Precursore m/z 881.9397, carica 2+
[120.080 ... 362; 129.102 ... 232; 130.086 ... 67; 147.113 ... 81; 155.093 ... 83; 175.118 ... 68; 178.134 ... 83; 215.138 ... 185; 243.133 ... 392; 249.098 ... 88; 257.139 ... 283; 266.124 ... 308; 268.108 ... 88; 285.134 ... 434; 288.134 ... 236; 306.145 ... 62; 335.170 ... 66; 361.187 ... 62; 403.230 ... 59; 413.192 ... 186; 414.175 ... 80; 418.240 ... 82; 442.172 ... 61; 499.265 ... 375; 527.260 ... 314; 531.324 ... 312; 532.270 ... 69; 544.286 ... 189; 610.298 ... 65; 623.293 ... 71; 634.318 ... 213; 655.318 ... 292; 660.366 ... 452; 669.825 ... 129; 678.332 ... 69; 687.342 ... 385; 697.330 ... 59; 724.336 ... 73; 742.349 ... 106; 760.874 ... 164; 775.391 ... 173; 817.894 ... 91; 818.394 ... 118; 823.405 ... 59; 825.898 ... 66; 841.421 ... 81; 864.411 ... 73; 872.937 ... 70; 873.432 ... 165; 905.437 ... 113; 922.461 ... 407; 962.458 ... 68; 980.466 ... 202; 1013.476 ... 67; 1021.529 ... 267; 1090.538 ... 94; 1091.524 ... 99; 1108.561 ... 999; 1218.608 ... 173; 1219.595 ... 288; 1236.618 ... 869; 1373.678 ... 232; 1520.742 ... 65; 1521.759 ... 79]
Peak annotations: Imm-F 120.080, y1-H2O 129.102, y1-NH3 130.086, y1 147.113, a2 215.138, b2 243.133, internal FH-CO 257.139, internal HQ 266.124, internal FH 285.134, internal FHQ 413.192, internal EFH 414.175, y3 418.240, a4 499.265, b4 527.260, y4 531.324, y10-NH3++ 610.298, b5 655.318, y5 660.366, y11-H2O++ 678.332, y11++ 687.342, b6-H2O 724.336, b6 742.349, y12++ 760.874, y6 775.391, b7-H2O 823.405, b7 841.421, precursor-H2O++ 872.937, precursor-NH3++ 873.432, y7-NH3 905.437, y7 922.461, y8 1021.529, y9-NH3 1091.524, y9 1108.561, y10-H2O 1218.608, y10-NH3 1219.595, y10 1236.618, y11 1373.678, y12 1520.742
Top hit: LEFHQSVFDELRDK - 99%
Modifications: none; Molecular formula: C79H119N21O25; Protein: Negative elongation factor B (NELFB, Q8WX92); Taxon: Homo sapiens; Measured neutral mass: 1761.865 Da

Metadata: Sample: Homo sapiens. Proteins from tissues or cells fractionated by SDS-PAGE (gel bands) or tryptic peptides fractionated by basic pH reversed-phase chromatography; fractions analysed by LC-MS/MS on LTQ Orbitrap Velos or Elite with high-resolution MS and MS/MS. Proteins were cut into peptides with trypsin. Fragmentation method: HCD.